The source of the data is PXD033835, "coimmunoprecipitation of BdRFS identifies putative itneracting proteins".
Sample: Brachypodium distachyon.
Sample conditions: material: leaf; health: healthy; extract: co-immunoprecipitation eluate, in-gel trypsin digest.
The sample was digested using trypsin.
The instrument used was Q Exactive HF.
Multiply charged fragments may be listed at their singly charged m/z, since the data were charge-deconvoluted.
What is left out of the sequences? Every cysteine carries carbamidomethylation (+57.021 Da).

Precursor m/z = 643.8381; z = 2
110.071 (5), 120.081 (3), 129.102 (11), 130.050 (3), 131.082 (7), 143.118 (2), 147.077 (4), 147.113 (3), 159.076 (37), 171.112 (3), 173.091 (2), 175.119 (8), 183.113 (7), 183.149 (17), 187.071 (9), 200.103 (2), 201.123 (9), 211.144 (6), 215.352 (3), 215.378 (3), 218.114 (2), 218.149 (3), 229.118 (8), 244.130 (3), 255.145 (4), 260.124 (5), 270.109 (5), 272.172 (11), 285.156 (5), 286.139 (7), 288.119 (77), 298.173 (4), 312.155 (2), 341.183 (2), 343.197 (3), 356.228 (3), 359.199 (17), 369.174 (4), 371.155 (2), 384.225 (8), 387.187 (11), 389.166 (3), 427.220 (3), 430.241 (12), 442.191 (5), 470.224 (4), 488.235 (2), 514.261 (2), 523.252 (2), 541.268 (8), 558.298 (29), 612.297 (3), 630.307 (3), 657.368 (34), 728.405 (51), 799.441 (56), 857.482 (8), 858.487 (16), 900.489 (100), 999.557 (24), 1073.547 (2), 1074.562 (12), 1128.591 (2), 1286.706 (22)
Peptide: TGEVTAAVQASPR [0.99]
Chemical formula: C53H91N17O20; Monoisotopic mass: 1285.6626 Da; Cleavages seen: 10 of 12; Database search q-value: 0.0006; Species: Brachypodium distachyon
Annotation: y1 at 175.119, y2 at 272.172, y4 at 430.241, y5 at 558.298, y6 at 657.368, y7 at 728.405, y8 at 799.441, y9 at 900.489, y10 at 999.557, y11 at 1128.591, b2 at 159.076, b3 at 288.119, b4 at 387.187, b5 at 488.235, b7 at 630.307, y2-NH3 at 255.145, b3-H2O at 270.109, b4-H2O at 369.174, b5-H2O at 470.224, b7-H2O at 612.297, a2 at 131.082, a3 at 260.124, int AV-CO at 143.118, int AV at 171.112, int TA at 173.091, int VT-H2O at 183.113, int GE at 187.071, int QA at 200.103, int VT at 201.123, int EV at 229.118, int TAA at 244.130, int GEV at 286.139, int VTAA at 343.197